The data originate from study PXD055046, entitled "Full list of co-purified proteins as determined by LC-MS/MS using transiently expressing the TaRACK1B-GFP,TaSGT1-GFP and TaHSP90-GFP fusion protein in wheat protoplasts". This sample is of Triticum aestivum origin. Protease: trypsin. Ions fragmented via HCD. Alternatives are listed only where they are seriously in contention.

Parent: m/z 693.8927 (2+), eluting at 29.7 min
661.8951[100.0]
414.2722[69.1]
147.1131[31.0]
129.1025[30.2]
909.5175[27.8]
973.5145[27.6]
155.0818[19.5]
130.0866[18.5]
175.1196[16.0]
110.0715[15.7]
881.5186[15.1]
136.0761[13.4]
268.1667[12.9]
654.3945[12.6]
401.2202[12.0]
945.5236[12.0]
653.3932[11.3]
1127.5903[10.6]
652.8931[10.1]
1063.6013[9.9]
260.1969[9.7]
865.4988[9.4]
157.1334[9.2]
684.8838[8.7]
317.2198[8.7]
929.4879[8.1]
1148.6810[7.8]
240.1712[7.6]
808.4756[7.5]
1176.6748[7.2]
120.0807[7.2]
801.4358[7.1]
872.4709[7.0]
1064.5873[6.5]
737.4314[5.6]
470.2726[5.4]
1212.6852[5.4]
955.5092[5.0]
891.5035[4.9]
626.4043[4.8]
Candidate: RALEALM[Oxidation]ATPGLK - 99%
Modifications: oxidation on M7
Mass error: +0.6 ppm
Explained intensity: 70%
Backbone bonds with an ion: 8 of 12
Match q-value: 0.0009
Peptide ends: one end was not made by the enzyme
Residues the ladder does not order: R1-E4, A5-L6
Identified fragments: 661.8951: p-64^2+; 414.2722: y4; 147.1131: y1; 129.1025: y1-18; 909.5175: b9-64; 973.5145: b9; 130.0866: y1-17; 268.1667: internal PGL; 654.3945: b6; 401.2202: b7^2+; 945.5236: a9; 1127.5903: b11; 260.1969: y2; 684.8838: p-18^2+; 317.2198: y3; 1176.6748: b12-64; 801.4358: b7; 872.4709: b8; 737.4314: b7-64; 470.2726: b4; 955.5092: b9-18; 626.4043: a6